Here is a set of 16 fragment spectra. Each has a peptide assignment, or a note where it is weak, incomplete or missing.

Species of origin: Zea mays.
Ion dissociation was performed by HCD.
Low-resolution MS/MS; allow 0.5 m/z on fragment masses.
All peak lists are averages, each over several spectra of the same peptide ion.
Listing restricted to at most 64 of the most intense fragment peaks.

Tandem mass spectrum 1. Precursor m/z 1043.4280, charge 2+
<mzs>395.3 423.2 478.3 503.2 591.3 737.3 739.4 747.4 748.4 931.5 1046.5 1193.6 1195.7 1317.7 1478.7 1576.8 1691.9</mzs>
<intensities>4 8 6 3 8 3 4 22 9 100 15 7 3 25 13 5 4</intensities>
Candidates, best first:
  SC[+57.0215]FDVC[+57.0215]GVDDPSPTATDSR (90%)
Chemical formula: C83H128N24O35S2
Theoretical neutral mass: 2084.8415 Da
Residues the ladder does not order: S1-F3, G7-D9, P11-S12, P13-A15, T16-R19
Ions assigned: 395.3 [b_3] | 478.3 [y_4] | 591.3 [b_5-H2O] | 739.4 [y_14++] | 747.4 [y_7] | 748.4 [y_7 isotope] | 931.5 [y_9] | 1046.5 [y_10] | 1317.7 [y_13] | 1576.8 [y_15]

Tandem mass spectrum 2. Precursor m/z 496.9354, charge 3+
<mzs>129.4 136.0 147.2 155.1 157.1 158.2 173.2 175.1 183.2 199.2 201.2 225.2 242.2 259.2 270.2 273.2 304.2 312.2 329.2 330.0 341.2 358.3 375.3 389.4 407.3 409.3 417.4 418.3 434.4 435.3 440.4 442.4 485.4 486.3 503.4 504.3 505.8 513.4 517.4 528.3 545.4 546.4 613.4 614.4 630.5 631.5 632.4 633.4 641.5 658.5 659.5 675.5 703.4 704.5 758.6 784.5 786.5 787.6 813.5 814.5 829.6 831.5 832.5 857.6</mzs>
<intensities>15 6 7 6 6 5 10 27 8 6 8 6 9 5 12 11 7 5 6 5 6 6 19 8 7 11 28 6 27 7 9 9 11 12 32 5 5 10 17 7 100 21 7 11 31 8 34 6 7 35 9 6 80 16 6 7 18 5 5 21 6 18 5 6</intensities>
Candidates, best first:
  RIFQLQAEQAER (99%)
Chemical formula: C64H105N21O20
Theoretical neutral mass: 1487.7845 Da
Residues the ladder does not order: R1-I2
Ions assigned: 175.1 [y_1] | 242.2 [a_2] | 270.2 [b_2] | 273.2 [b_4++] | 304.2 [y_2] | 358.3 [y_3-NH3] | 375.3 [y_3] | 389.4 [a_3] | 417.4 [b_3] | 418.3 [b_3 isotope] | 486.3 [y_4-NH3] | 503.4 [y_4] | 504.3 [y_4 isotope] | 517.4 [a_4] | 545.4 [b_4] | 546.4 [b_4 isotope] | 614.4 [y_5-H2O] | 630.5 [a_5] | 632.4 [y_5] | 633.4 [y_5 isotope] | 641.5 [b_5-NH3] | 658.5 [b_5] | 659.5 [b_5 isotope] | 703.4 [y_6] | 704.5 [y_6 isotope] | 786.5 [b_6] | 787.6 [b_6 isotope] | 813.5 [y_7-H2O] | 814.5 [y_7-NH3] | 831.5 [y_7] | 832.5 [y_7 isotope] | 857.6 [b_7]

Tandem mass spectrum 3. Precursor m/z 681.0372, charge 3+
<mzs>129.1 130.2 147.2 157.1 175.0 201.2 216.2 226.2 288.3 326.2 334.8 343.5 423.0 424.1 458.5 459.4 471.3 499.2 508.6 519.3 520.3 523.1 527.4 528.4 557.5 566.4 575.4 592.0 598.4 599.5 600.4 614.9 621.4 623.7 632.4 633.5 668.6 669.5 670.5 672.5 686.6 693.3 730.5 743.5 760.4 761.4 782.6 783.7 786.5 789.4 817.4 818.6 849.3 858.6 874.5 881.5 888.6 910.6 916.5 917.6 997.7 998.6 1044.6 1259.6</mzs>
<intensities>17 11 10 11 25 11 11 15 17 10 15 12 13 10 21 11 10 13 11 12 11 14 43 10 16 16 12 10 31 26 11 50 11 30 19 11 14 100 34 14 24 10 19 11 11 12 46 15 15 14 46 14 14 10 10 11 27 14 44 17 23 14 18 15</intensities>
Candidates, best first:
  RSVQQSMVQSQIAAPAALR (99%)
Chemical formula: C85H149N29O27S
Theoretical neutral mass: 2040.0898 Da
Residues the ladder does not order: R1-Q4, Q5-M7, P15-A17
Ions assigned: 129.1 [a_1] | 175.0 [y_1] | 216.2 [a_2] | 226.2 [b_2-H2O] | 288.3 [y_2] | 326.2 [b_3-NH3] | 471.3 [b_4] | 523.1 [b_9++] | 527.4 [y_5] | 528.4 [y_5 isotope] | 557.5 [b_10-H2O++] | 566.4 [b_10++] | 598.4 [y_6] | 621.4 [b_11-H2O++] | 669.5 [y_7] | 670.5 [y_7 isotope] | 782.6 [y_8] | 783.7 [y_8 isotope] | 817.4 [b_7] | 818.6 [b_7 isotope] | 888.6 [a_8] | 910.6 [y_9] | 916.5 [b_8] | 917.6 [b_8 isotope] | 997.7 [y_10] | 998.6 [y_10 isotope] | 1044.6 [b_9] | 1259.6 [b_11]

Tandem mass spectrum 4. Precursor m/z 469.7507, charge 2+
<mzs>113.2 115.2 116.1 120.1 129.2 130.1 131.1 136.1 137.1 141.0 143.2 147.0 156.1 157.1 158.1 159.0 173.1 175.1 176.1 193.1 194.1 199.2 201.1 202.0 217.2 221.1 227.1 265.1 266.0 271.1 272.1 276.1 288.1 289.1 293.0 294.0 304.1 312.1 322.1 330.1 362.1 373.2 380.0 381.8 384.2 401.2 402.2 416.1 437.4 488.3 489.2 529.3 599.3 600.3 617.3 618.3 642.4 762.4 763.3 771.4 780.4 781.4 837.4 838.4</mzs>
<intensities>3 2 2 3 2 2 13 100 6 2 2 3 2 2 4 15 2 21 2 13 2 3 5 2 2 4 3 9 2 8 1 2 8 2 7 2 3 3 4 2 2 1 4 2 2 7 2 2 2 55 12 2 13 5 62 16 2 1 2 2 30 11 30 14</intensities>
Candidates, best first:
  TGYESLLR (99%)
Chemical formula: C41H67N11O14
Theoretical neutral mass: 937.4869 Da
Residues the ladder does not order: none
Ions assigned: 131.1 [a_2] | 136.1 [Y immonium] | 158.1 [y_1-NH3] | 159.0 [b_2] | 175.1 [y_1] | 271.1 [y_2-NH3] | 288.1 [y_2] | 304.1 [b_3-H2O] | 322.1 [b_3] | 384.2 [y_3-NH3] | 401.2 [y_3] | 402.2 [y_3 isotope] | 488.3 [y_4] | 489.2 [y_4 isotope] | 599.3 [y_5-H2O] | 617.3 [y_5] | 618.3 [y_5 isotope] | 780.4 [y_6] | 781.4 [y_6 isotope] | 837.4 [y_7] | 838.4 [y_7 isotope]

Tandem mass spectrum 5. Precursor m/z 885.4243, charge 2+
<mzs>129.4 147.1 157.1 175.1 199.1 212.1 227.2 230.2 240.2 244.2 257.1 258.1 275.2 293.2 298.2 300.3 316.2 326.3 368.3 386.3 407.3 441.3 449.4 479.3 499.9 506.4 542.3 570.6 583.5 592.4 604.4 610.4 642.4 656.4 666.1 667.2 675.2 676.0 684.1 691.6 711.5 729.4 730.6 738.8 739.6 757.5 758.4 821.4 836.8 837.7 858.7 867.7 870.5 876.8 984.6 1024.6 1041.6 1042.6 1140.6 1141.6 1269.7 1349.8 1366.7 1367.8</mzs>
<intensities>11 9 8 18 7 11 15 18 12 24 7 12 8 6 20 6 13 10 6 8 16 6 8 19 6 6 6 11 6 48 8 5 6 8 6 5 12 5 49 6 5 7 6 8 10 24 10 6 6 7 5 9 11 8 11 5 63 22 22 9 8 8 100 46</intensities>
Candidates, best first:
  SSTQPEVGNITNTHER (99%)
Chemical formula: C71H116N24O29
Theoretical neutral mass: 1768.8340 Da
Residues the ladder does not order: S1-Q4, H14-R16
Ions assigned: 147.1 [a_2] | 157.1 [b_2-H2O] | 175.1 [b_2 or y_1] | 258.1 [b_3-H2O] | 386.3 [b_4-H2O] | 441.3 [y_3] | 542.3 [y_4] | 656.4 [y_5] | 684.1 [y_12++] | 711.5 [b_7-H2O] | 729.4 [b_7] | 757.5 [y_6] | 758.4 [y_6 isotope] | 870.5 [y_7] | 984.6 [y_8] | 1024.6 [y_9-NH3] | 1041.6 [y_9] | 1042.6 [y_9 isotope] | 1140.6 [y_10] | 1141.6 [y_10 isotope] | 1269.7 [y_11] | 1349.8 [y_12-NH3] | 1366.7 [y_12] | 1367.8 [y_12 isotope]

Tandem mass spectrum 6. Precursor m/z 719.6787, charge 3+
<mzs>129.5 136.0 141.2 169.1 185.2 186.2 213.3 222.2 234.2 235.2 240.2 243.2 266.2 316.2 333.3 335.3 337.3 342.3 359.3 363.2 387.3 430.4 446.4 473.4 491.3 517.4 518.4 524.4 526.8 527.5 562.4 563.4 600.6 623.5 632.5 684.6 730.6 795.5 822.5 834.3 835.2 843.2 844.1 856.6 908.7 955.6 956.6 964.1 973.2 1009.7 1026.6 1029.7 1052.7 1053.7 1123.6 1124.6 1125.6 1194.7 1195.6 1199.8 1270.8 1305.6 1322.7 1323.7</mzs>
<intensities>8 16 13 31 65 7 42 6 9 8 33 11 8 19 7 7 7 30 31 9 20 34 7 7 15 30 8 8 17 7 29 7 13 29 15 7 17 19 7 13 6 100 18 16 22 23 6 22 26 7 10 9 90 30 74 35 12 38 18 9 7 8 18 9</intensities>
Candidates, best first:
  VLEMPGAHQAPAC[+57.0215]YDALSAR (99%)
Chemical formula: C92H145N27O29S2
Theoretical neutral mass: 2156.0143 Da
Residues the ladder does not order: P5-A7, S18-R20
Ions assigned: 136.0 [Y immonium] | 185.2 [a_2] | 213.3 [b_2] | 316.2 [y_3-NH3] | 333.3 [y_3] | 342.3 [b_3] | 446.4 [y_4] | 473.4 [b_4] | 517.4 [y_5] | 518.4 [y_5 isotope] | 562.4 [y_10++ or y_16+++] | 632.5 [y_6] | 730.6 [y_13++] | 795.5 [y_7] | 843.2 [y_16++] | 856.6 [b_16++] | 908.7 [y_17++] | 955.6 [y_8] | 964.1 [y_18-H2O++] | 973.2 [y_18++] | 1009.7 [y_9-NH3] | 1026.6 [y_9] | 1029.7 [y_19++] | 1123.6 [y_10] | 1124.6 [y_10 isotope] | 1194.7 [y_11] | 1195.6 [y_11 isotope] | 1305.6 [y_12-NH3] | 1322.7 [y_12] | 1323.7 [y_12 isotope]

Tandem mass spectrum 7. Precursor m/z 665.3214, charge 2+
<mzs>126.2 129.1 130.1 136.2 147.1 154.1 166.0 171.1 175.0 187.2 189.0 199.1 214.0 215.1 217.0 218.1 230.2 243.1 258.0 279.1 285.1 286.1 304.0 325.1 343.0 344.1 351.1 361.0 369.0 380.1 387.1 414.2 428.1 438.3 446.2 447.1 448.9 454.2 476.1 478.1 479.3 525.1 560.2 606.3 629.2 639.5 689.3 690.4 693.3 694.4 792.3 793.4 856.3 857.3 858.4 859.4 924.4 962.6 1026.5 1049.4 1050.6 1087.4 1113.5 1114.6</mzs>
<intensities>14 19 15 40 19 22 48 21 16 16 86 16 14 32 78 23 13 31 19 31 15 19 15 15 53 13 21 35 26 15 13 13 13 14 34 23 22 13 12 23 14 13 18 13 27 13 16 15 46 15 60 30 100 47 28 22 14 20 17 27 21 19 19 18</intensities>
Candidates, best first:
  SESGIYSQM[+15.9949]LAK (99%)
Chemical formula: C56H92N14O21S
Theoretical neutral mass: 1328.6282 Da
Residues the ladder does not order: S1-E2, M9-L10
Ions assigned: 129.1 [y_1-H2O] | 136.2 [Y immonium] | 147.1 [y_1] | 189.0 [a_2] | 217.0 [b_2] | 218.1 [y_2] | 286.1 [b_3-H2O] | 304.0 [b_3] | 343.0 [b_4-H2O] | 361.0 [b_4] | 446.2 [a_5] | 478.1 [y_4] | 606.3 [y_5] | 693.3 [y_6] | 694.4 [y_6 isotope] | 856.3 [y_7] | 857.3 [y_7 isotope] | 1026.5 [y_9] | 1113.5 [y_10]

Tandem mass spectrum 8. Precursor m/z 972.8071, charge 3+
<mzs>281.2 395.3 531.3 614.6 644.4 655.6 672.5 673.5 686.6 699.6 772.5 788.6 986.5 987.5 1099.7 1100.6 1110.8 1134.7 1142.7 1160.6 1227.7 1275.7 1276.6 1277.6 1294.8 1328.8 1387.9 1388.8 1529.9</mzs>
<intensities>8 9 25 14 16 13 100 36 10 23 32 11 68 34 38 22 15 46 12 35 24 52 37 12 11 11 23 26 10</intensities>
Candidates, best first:
  RSDGDLQVDIQTSLLDEEDDPLTSVR (90%)
Chemical formula: C120H198N34O50
Theoretical neutral mass: 2915.3996 Da
Residues the ladder does not order: R1-D5, V8-D9, S13-L14, E17-D20, P21-R26
Ions assigned: 531.3 [b_5] | 614.6 [b_11++] | 644.4 [b_6] | 672.5 [y_6] | 673.5 [y_6 isotope] | 699.6 [b_13-H2O++] | 772.5 [b_7] | 986.5 [b_9] | 987.5 [b_9 isotope] | 1099.7 [b_10] | 1100.6 [b_10 isotope] | 1142.7 [y_10-H2O] | 1160.6 [y_10] | 1227.7 [b_11] | 1275.7 [y_11] | 1276.6 [y_11 isotope] | 1328.8 [b_12] | 1388.8 [y_12]

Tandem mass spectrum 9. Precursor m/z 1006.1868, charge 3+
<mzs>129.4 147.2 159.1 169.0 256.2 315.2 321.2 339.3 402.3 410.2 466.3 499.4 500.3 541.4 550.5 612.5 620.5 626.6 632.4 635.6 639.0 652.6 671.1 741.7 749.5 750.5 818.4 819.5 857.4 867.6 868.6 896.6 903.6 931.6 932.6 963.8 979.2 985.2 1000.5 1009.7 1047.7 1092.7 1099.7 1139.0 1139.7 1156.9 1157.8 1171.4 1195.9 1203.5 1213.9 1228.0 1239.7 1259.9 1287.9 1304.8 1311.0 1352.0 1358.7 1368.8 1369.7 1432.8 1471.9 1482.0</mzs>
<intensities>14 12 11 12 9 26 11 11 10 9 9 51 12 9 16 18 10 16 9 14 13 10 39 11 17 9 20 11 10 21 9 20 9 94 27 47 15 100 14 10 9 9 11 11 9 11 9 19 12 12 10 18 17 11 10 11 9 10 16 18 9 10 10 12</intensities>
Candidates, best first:
  RVM[+15.9949]QTWLPASTALLEM[+15.9949]M[+15.9949]IFHLPSPAK (95%)
Chemical formula: C136H218N34O37S3
Theoretical neutral mass: 3015.5384 Da
Residues the ladder does not order: R1-V2, M3-T5, P8-A9, S10-A12, P24-A25
Ions assigned: 147.2 [y_1] | 159.1 [W immonium] | 256.2 [b_2] | 315.2 [y_3] | 402.3 [y_4] | 466.3 [b_7++] | 499.4 [y_5] | 500.3 [y_5 isotope] | 550.5 [b_9++] | 612.5 [y_6] | 632.4 [b_5] | 652.6 [y_11++] | 671.1 [b_12-H2O++] | 749.5 [y_7] | 750.5 [y_7 isotope] | 818.4 [b_6] | 819.5 [b_6 isotope] | 896.6 [y_8] | 931.6 [b_7] | 932.6 [b_7 isotope] | 1000.5 [parent-H2O+++] | 1009.7 [y_9] | 1099.7 [b_9] | 1139.7 [y_10-NH3] | 1203.5 [b_20++] | 1259.9 [b_21++] | 1352.0 [b_23++] | 1358.7 [b_12] | 1432.8 [y_12] | 1471.9 [b_13]

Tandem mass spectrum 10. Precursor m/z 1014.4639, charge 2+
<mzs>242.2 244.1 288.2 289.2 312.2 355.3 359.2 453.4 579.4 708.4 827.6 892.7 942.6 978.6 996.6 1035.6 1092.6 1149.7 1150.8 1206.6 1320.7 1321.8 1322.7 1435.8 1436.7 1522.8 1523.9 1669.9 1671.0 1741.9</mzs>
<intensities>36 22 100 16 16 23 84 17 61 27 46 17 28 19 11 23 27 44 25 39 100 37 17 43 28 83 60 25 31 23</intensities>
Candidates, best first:
  TWAFSDGGGGGGSALQYSPGR (99%)
Chemical formula: C88H126N26O30
Theoretical neutral mass: 2026.9133 Da
Residues the ladder does not order: T1-W2, S13-Q16, Y17-R21
Ions assigned: 288.2 [b_2] | 312.2 [y_3-NH3] | 359.2 [b_3] | 579.4 [y_5] | 708.4 [b_6] | 978.6 [y_9] | 1035.6 [y_10] | 1092.6 [y_11] | 1149.7 [y_12] | 1150.8 [y_12 isotope] | 1206.6 [y_13] | 1320.7 [y_15] | 1321.8 [y_15 isotope] | 1435.8 [y_16] | 1436.7 [y_16 isotope] | 1522.8 [y_17] | 1523.9 [y_17 isotope] | 1669.9 [y_18] | 1671.0 [y_18 isotope]

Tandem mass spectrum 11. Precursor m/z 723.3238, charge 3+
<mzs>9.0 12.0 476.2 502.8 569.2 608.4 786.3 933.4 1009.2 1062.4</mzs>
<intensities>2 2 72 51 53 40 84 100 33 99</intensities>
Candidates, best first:
  SM[+15.9949]LHNDM[+15.9949]M[+15.9949]VGAFSHSTAVGK (60%)
  something unlisted (40%)
Ions assigned: 502.8 [y_10++] | 786.3 [y_8] | 933.4 [y_9]

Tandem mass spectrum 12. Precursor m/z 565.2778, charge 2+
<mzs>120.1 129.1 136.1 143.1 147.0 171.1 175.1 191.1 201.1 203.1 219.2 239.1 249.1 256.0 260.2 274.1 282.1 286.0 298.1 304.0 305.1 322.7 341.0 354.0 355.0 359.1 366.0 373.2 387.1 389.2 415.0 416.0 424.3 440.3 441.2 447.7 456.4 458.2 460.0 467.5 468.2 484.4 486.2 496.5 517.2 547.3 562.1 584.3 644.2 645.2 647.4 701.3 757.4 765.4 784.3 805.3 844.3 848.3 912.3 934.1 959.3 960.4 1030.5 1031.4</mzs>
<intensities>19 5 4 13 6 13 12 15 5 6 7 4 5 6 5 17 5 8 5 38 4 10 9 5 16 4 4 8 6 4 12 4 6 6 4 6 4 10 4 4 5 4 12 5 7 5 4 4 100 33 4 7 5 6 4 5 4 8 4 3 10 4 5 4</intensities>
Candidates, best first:
  VADSIPGADER (99%)
Chemical formula: C46H76N14O19
Theoretical neutral mass: 1128.5411 Da
Residues the ladder does not order: G7-D9
Ions assigned: 143.1 [a_2] | 171.1 [b_2] | 175.1 [y_1] | 274.1 [y_5++] | 286.0 [b_3] | 304.0 [y_2] | 322.7 [y_6++] | 355.0 [b_4-H2O] | 373.2 [b_4] | 458.2 [a_5] | 468.2 [b_5-H2O] | 486.2 [b_5] | 547.3 [y_5] | 644.2 [y_6] | 645.2 [y_6 isotope] | 757.4 [y_7] | 844.3 [y_8] | 959.3 [y_9] | 960.4 [y_9 isotope] | 1030.5 [y_10] | 1031.4 [y_10 isotope]

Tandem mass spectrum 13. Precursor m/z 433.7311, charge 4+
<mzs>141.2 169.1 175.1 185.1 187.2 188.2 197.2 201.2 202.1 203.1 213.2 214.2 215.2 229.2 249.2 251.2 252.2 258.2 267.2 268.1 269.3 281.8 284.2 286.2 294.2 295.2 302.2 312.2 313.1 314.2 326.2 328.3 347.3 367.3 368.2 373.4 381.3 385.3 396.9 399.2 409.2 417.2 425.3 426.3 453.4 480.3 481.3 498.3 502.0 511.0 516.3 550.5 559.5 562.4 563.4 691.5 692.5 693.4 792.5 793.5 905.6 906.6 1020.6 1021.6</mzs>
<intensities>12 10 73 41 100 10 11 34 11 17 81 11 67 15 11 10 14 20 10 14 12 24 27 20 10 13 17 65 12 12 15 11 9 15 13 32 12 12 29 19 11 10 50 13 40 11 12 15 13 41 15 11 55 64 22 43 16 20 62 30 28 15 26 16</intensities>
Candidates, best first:
  TLVDSVPDLTEHIHR (99%)
Chemical formula: C75H122N22O25
Theoretical neutral mass: 1730.8951 Da
Residues the ladder does not order: T1-L2, D4-S5
Ions assigned: 175.1 [y_1] | 187.2 [a_2] | 197.2 [b_2-H2O] | 213.2 [y_3++] | 215.2 [b_2] | 281.8 [y_4++] | 294.2 [y_2-H2O] | 295.2 [y_2-NH3] | 312.2 [y_2] | 314.2 [b_3] | 373.4 [y_9+++] | 396.9 [y_6++] | 425.3 [y_3] | 426.3 [y_3 isotope] | 453.4 [y_7++] | 498.3 [b_5-H2O] | 511.0 [y_8++] | 516.3 [b_5] | 559.5 [y_9++] | 562.4 [y_4] | 563.4 [y_4 isotope] | 691.5 [y_5] | 692.5 [y_5 isotope] | 792.5 [y_6] | 793.5 [y_6 isotope] | 905.6 [y_7] | 906.6 [y_7 isotope] | 1020.6 [y_8] | 1021.6 [y_8 isotope]

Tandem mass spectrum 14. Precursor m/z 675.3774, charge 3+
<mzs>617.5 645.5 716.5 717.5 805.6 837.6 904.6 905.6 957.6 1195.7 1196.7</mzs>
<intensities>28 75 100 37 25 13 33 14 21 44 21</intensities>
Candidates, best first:
  TSVPVHALVYGALAAADLQK (90%)
Chemical formula: C92H150N24O27
Theoretical neutral mass: 2023.1102 Da
Residues the ladder does not order: T1-L8, G11-A12, A15-K20
Ions assigned: 645.5 [y_6] | 716.5 [y_7] | 717.5 [y_7 isotope] | 805.6 [b_8] | 904.6 [b_9] | 905.6 [b_9 isotope] | 957.6 [y_10] | 1195.7 [b_12] | 1196.7 [b_12 isotope]

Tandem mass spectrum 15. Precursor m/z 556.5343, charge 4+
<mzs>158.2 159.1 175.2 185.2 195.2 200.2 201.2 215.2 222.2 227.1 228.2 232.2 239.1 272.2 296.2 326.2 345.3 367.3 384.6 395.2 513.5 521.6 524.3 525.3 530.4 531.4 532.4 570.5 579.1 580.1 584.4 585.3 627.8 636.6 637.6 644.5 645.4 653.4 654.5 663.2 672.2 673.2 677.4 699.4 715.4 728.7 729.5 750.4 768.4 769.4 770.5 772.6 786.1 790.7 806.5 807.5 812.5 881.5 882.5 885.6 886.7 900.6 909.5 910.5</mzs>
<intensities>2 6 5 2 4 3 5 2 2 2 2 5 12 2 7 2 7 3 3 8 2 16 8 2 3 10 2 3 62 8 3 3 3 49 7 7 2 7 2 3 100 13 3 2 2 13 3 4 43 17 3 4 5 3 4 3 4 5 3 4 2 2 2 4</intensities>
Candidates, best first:
  THGVEEDIADDRLQLWIGR (99%)
Chemical formula: C96H151N29O32
Theoretical neutral mass: 2222.1080 Da
Residues the ladder does not order: T1-H2, D11-R12
Ions assigned: 158.2 [y_1-NH3] | 159.1 [W immonium] | 175.2 [y_1] | 215.2 [y_2-NH3] | 232.2 [y_2] | 239.1 [b_2] | 296.2 [b_3] | 345.3 [y_3] | 395.2 [b_4] | 513.5 [y_4-H2O] | 521.6 [y_8++ or b_14-H2O+++] | 524.3 [b_5] | 531.4 [y_4] | 532.4 [y_4 isotope] | 579.1 [y_9++] | 636.6 [y_10++] | 644.5 [y_5] | 645.4 [y_5 isotope] | 653.4 [b_6] | 654.5 [b_6 isotope] | 672.2 [y_11++] | 728.7 [y_12++] | 750.4 [b_7-H2O] | 768.4 [b_7] | 769.4 [b_7 isotope] | 772.6 [y_6] | 786.1 [y_13++] | 881.5 [b_8] | 882.5 [b_8 isotope] | 885.6 [y_7] | 886.7 [y_7 isotope]

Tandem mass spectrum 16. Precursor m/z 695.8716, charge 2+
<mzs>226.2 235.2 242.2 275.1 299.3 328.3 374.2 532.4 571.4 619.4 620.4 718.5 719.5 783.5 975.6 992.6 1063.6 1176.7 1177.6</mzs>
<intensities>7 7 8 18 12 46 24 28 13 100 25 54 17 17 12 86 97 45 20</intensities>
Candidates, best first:
  TLLANC[+57.0215]VSASNIK (99%)
Chemical formula: C58H103N17O20S
Theoretical neutral mass: 1389.7286 Da
Residues the ladder does not order: T1-L2, N5-C6, A9-S10, N11-K13
Ions assigned: 242.2 [y_2-H2O] | 328.3 [b_3] | 374.2 [y_3] | 532.4 [y_5] | 619.4 [y_6] | 620.4 [y_6 isotope] | 718.5 [y_7] | 719.5 [y_7 isotope] | 992.6 [y_9] | 1063.6 [y_10] | 1176.7 [y_11] | 1177.6 [y_11 isotope]